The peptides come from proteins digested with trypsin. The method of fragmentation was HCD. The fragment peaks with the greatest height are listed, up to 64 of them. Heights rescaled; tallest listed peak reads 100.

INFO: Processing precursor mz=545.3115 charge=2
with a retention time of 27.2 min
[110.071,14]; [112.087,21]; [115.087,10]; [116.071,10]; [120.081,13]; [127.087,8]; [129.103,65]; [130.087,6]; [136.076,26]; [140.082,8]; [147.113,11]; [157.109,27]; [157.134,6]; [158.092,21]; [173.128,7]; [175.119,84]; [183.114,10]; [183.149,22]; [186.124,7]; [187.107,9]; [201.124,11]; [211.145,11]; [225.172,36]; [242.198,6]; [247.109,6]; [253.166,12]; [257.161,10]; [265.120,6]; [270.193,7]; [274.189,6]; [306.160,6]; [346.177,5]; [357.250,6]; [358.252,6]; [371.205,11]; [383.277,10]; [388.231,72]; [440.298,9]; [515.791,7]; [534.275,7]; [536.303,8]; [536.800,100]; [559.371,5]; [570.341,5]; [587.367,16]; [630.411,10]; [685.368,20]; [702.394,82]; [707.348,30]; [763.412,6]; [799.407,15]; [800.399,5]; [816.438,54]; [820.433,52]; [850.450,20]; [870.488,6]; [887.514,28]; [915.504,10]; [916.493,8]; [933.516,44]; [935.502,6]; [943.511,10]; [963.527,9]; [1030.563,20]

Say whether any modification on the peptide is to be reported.
No, none.

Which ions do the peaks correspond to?
ion	m/z
y1	175.119
y2	274.189
y3	388.231
y6	707.348
y7	820.433
y8	933.516
b2	270.193
b3	383.277
b4	440.298
b5	587.367
b6	702.394
b7	816.438
b8	915.504
y1-18	157.109
y1-17	158.092
y2-17	257.161
y3-17	371.205
y8-17	916.493
b2-17	253.166
b5-17	570.341
b6-17	685.368
b7-17	799.407
a2	242.198
a5	559.371
a8	887.514
precursor-18^2	536.303
precursor-17^2	536.800
imm R-17	112.087
imm F	120.081

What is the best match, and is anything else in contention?
RIIGFDNVR
Est. probability: 0.99
Lower-ranked matches: nothing close

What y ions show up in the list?
y1, y2, y3, y6, y7 and y8.

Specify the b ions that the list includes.
b2, b3, b4, b5, b6, b7 and b8.